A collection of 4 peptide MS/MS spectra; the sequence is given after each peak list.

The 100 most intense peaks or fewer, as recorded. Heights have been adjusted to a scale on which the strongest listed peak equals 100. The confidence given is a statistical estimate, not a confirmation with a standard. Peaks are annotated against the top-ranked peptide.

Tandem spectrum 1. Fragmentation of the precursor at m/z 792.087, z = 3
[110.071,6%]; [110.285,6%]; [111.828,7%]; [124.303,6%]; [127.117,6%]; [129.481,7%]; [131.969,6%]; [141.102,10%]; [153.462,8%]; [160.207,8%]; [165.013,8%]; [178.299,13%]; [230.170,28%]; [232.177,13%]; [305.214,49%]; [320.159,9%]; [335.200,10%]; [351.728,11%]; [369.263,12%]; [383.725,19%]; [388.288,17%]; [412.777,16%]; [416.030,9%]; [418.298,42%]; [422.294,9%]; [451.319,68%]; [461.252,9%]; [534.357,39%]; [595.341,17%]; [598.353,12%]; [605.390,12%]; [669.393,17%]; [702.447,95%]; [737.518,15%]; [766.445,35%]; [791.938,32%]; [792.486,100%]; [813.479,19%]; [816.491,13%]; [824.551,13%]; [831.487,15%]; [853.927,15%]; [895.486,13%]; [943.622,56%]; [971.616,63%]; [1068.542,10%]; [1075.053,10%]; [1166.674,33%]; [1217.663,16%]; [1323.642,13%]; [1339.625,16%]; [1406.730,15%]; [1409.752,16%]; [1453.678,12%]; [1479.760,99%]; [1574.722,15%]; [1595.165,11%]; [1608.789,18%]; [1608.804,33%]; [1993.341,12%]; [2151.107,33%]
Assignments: [(451.319, "y1 +K[+304.2071]"), (598.353, "y2 +M[+15.9949]"), (669.393, "y3 +A"), (335.200, "y3^2"), (766.445, "y4 +P"), (383.725, "y4^2"), (895.486, "y5 +E"), (737.518, "b1 +[+304.2071]-K[+304.2071]"), (369.263, "b1^2"), (824.551, "b2 +S"), (412.777, "b2^2"), (971.616, "b3 +F"), (1217.663, "b5 +PC[+45.9877]"), (1479.760, "b7 +FD"), (1608.804, "b8 +E"), (534.357, "y2-64"), (605.390, "y3-64"), (702.447, "y4-64"), (351.728, "y4-64^2"), (831.487, "y5-64"), (1339.625, "y9-64"), (943.622, "a3"), (305.214, "tag ion")]
Peptide call: [+304.2071]-K[+304.2071]SFPC[+45.9877]FDEPAM[+15.9949]K[+304.2071]
Confidence in the match: fairly high
Other contenders: -

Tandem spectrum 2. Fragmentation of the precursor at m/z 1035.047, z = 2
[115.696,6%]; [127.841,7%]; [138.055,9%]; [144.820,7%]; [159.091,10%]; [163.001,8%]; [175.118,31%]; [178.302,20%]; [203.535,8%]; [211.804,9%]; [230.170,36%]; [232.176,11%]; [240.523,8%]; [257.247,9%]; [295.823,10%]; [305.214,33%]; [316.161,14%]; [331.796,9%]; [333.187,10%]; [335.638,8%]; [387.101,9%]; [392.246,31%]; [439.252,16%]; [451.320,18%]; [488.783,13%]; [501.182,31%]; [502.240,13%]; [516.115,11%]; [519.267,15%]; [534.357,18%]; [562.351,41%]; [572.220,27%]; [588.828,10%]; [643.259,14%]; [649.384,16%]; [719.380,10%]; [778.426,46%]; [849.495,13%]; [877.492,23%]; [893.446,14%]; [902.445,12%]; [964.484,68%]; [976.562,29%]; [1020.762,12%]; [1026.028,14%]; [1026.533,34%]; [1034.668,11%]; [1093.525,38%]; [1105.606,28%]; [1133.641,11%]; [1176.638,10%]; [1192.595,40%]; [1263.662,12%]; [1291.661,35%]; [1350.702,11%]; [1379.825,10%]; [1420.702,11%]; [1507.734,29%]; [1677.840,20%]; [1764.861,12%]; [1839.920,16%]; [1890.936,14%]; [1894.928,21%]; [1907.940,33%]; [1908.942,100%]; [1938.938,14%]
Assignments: [(175.118, "y1 +R"), (333.187, "y3 +GT"), (519.267, "y4 +W"), (719.380, "y6 +LS"), (893.446, "y8 +SS"), (964.484, "y9 +A"), (1093.525, "y10 +E"), (1192.595, "y11 +V"), (1291.661, "y12 +V"), (1420.702, "y13 +E"), (1507.734, "y14 +S"), (1677.840, "y16 +GL"), (392.246, "b1 +[+304.2071]-S"), (562.351, "b3 +GL"), (649.384, "b4 +S"), (778.426, "b5 +E"), (877.492, "b6 +V"), (976.562, "b7 +V"), (1105.606, "b8 +E"), (1176.638, "b9 +A"), (1263.662, "b10 +S"), (1350.702, "b11 +S"), (316.161, "y3-17"), (502.240, "y4-17"), (534.357, "a3"), (849.495, "a6"), (1026.028, "parent-18^2"), (1026.533, "parent-17^2"), (159.091, "imm W"), (305.214, "tag ion")]
Peptide call: [+304.2071]-SGLSEVVEASSLSWGTR
Confidence in the match: high
Other contenders: -
PTMs: a TMTpro tag on the N-terminus; Molecular formula: C83[13C]7H146N22[15N]2O31; Explained intensity: 55%

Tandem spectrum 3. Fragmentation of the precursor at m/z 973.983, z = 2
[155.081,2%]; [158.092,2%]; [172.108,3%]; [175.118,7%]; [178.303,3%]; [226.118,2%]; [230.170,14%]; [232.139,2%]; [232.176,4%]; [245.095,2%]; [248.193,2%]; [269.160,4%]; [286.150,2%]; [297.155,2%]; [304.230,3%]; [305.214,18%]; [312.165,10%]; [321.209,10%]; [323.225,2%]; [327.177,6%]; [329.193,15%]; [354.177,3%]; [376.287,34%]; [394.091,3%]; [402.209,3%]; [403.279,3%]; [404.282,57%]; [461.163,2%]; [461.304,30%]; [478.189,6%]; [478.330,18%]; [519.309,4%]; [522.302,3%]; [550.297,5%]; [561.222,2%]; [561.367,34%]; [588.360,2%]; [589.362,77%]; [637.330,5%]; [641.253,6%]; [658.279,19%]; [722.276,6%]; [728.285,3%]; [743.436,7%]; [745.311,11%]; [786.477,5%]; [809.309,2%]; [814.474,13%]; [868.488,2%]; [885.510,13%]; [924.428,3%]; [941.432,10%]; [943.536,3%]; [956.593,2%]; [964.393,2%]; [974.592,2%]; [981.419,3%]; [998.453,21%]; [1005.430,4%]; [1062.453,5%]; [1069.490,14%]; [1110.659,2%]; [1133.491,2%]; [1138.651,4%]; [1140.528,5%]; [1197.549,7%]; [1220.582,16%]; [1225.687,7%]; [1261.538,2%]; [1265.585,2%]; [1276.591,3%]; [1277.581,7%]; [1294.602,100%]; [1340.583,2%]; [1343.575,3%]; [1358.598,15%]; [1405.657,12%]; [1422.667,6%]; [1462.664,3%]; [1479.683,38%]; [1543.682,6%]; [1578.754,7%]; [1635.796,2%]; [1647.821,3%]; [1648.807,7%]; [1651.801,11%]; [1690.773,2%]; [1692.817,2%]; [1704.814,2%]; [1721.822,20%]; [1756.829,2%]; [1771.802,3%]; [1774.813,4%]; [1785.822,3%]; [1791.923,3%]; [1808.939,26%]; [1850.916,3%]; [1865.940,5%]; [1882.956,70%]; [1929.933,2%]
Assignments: [(175.118, "y1 +R"), (232.139, "y2 +G"), (329.193, "y3 +P"), (478.189, "y4 +C[+45.9877]"), (722.276, "y6 +PM[+15.9949]"), (809.309, "y7 +S"), (1005.430, "y9 +PV"), (1062.453, "y10 +G"), (1133.491, "y11 +A"), (1261.538, "y13 +GA"), (1358.598, "y14 +P"), (1543.682, "y16 +GQ"), (404.282, "b1 +[+304.2071]-V"), (461.304, "b2 +G"), (589.362, "b3 +Q"), (743.436, "b5 +PG"), (814.474, "b6 +A"), (885.510, "b7 +A"), (1138.651, "b10 +GPV"), (1225.687, "b11 +S"), (158.092, "y1-17"), (312.165, "y3-17"), (461.163, "y4-17"), (561.222, "y5-64"), (658.279, "y6-64"), (745.311, "y7-64"), (941.432, "y9-64"), (998.453, "y10-64"), (1069.490, "y11-64"), (1140.528, "y12-64"), (1197.549, "y13-64"), (1294.602, "y14-64"), (1340.583, "y14-18"), (1422.667, "y15-64"), (1479.683, "y16-64"), (868.488, "b7-17"), (376.287, "a1"), (561.367, "a3"), (786.477, "a6"), (1110.659, "a10"), (226.118, "internal PGA"), (297.155, "internal PGAA"), (354.177, "internal QPGA"), (394.091, "internal PM[+15.9949]C[+45.9877]"), (305.214, "tag ion")]
Peptide call: [+304.2071]-VGQPGAAGPVSPM[+15.9949]C[+45.9877]PGR
Confidence in the match: fairly high
Other contenders: -

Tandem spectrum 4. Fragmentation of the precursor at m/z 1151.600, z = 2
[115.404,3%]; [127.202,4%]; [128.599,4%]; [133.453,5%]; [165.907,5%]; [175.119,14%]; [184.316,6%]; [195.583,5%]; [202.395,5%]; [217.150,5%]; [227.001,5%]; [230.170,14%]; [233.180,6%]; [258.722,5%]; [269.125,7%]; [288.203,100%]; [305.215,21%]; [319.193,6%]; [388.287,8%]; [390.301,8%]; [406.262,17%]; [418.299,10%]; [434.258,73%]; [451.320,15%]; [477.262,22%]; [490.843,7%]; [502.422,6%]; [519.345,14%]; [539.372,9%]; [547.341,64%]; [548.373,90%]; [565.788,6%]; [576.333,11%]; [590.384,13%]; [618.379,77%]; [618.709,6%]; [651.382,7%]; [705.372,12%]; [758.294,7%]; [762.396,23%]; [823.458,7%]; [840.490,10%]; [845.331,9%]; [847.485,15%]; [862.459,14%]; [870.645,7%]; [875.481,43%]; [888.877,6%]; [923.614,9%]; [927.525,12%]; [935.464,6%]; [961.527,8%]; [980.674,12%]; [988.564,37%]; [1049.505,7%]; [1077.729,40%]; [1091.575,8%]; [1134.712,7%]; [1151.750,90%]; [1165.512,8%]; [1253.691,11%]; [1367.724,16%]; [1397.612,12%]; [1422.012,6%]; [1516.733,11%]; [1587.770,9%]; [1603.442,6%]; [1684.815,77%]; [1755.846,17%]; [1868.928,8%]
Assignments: [(175.119, "y1 +R"), (288.203, "y2 +L"), (840.490, "y7"), (927.525, "y8 +S"), (1253.691, "y11 +PTQ"), (1367.724, "y13 +GG"), (1516.733, "y14 +C[+45.9877]"), (1587.770, "y15 +A"), (1684.815, "y16 +P"), (1755.846, "y17 +A"), (1868.928, "y18 +L"), (434.258, "b1 +[+304.2071]-E"), (547.341, "b2 +L"), (618.379, "b3 +A"), (935.464, "b6 +PAC[+45.9877]"), (1049.505, "b8 +GG"), (823.458, "y7-17"), (406.262, "a1"), (519.345, "a2"), (590.384, "a3"), (305.215, "tag ion")]
Peptide call: [+304.2071]-ELAPAC[+45.9877]GGPTQSPINIDLR
Confidence in the match: fairly high
Other contenders: -

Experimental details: Sample origin: Mus musculus. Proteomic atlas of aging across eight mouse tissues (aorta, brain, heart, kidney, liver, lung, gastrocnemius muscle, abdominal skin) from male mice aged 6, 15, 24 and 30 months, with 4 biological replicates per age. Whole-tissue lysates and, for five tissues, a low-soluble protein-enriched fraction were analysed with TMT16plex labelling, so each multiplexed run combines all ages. The enzyme used for digestion was trypsin. The mass spectrometer was Orbitrap Fusion Lumos.